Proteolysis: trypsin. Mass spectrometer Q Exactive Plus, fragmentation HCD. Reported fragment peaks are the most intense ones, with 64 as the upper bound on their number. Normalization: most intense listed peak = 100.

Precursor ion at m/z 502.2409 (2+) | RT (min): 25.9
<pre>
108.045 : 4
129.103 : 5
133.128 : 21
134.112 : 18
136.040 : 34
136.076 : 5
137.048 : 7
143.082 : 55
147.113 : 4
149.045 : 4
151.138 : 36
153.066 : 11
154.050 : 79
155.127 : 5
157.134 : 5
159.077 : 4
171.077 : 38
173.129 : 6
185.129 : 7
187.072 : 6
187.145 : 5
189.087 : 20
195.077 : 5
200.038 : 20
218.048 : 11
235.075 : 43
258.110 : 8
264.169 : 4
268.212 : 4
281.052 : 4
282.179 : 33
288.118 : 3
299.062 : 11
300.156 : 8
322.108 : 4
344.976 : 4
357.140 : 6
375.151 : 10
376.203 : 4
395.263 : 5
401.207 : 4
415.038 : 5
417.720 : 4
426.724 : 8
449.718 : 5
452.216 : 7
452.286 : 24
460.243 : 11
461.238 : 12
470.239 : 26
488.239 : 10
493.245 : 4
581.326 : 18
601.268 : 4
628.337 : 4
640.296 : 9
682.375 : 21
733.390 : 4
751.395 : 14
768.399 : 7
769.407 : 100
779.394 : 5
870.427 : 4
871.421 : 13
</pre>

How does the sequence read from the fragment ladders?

With m/z 502.2409 and charge 2+, the precursor has a neutral mass of 1002.467 Da.

y series, read from the C-terminus, beginning at water plus a proton (19.018):
y1 151.138: +132.120 = K(+4.03)
y2 282.179: +131.041 = M
y3 395.263: +113.084 = L/I
y4 452.286: +57.023 = G
y5 581.326: +129.040 = E
y6 682.375: +101.049 = T
y7 769.407: +87.032 = S
From the last y ion to the intact peptide (MH+): 234.07 = a gap, perhaps C + M, or M(+15.99) + S

b ladder (N-terminus first), start = proton (1.007):
b2 235.075: +234.068 = a gap, perhaps C + M, or M(+15.99) + S
b3 322.108: +87.033 = S

Sequence with mass gaps: {234.068}STEGLMK[Label:2H(4)]. L stands for leucine or isoleucine, which have the same mass.

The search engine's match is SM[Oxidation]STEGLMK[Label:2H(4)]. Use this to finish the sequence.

234.068: SM[Oxidation], 234.067 by calculation
The whole peptide comes to 1002.466 Da, against 1002.467 measured.

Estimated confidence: 0.99
Peak identities:
133.128 → y(1)-H2O+
134.112 → y(1)-NH3+
151.138 → y(1)+
171.077 → b(2)-CH4SO+
235.075 → b(2)+
258.110 → b(3)-CH4SO+
264.169 → y(2)-H2O+
282.179 → y(2)+
288.118 → int. TEG
300.156 → int. EGL
322.108 → b(3)+
375.151 → int. STEG
376.203 → y(7)-H2O++
395.263 → y(3)+
401.207 → int. TEGL
449.718 → y(8)-H2O++
452.286 → y(4)+
470.239 → parent-CH4SO++
581.326 → y(5)+
682.375 → y(6)+
751.395 → y(7)-H2O+
769.407 → y(7)+